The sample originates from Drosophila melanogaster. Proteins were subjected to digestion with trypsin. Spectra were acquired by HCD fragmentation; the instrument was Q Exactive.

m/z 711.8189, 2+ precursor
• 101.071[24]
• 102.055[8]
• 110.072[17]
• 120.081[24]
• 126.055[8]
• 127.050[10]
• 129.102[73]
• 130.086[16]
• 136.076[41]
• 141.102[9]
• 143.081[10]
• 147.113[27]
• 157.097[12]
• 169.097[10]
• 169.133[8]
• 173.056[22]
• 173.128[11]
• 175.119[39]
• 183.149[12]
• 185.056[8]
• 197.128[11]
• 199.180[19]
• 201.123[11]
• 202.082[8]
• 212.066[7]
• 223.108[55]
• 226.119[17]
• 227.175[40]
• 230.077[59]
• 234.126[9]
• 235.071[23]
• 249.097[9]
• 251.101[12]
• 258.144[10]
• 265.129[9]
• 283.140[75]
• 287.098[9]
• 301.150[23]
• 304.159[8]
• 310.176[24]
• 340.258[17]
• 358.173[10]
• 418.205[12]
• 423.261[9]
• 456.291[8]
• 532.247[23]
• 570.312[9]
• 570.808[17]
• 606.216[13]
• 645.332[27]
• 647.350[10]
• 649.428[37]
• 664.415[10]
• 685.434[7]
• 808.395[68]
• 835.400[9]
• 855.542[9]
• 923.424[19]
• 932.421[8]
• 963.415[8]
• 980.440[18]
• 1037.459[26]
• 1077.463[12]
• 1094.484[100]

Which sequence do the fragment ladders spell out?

From precursor m/z 711.8189 and charge 2+, the neutral mass comes to 1421.623 Da.

y series, C-terminal residue first, counted from water plus a proton (19.018):
y1 175.119: +156.101 = R
y2 304.159: +129.040 = E
y3 418.205: +114.046 = N
y4 532.247: +114.042 = N
y5 645.332: +113.085 = L/I
y6 808.395: +163.063 = Y
y7 923.424: +115.029 = a gap consistent with D
y8 980.440: +57.016 = G
y9 1037.459: +57.019 = G
y10 1094.484: +57.025 = G
Taking the last y ion from MH+ leaves 328.15 = a gap of unknown composition

In the b series, reading runs from the N-terminus and begins at a proton (1.007):
b2 173.056: +172.049 = a mass that would fit D + G
b3 230.077: +57.021 = G

Between the cleavages of b 230.077 and y 1094.484, by the precursor mass: 99.08 = V

Together the steps give <172.049>GVGGG<115.029>YLNNER, with each open stretch written as its mass. Any L could be I.

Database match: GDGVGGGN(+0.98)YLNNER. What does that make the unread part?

172.049: GD, 172.048 by calculation
115.029: N(+0.98), 115.027 by calculation
Total: 1421.617 Da calculated, 1421.623 Da from the precursor.

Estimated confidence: confident, 99%
Annotated peaks: 102.055: imm E, 136.076: imm Y, 173.056: b2, 175.119: y1, 202.082: a3, 212.066: b3-18, 230.077: b3, 287.098: int. GGGN(+0.98), 304.159: y2, 418.205: y3, 532.247: y4, 645.332: y5, 808.395: y6, 923.424: y7, 963.415: y8-17, 980.440: y8, 1037.459: y9, 1077.463: y10-17, 1094.484: y10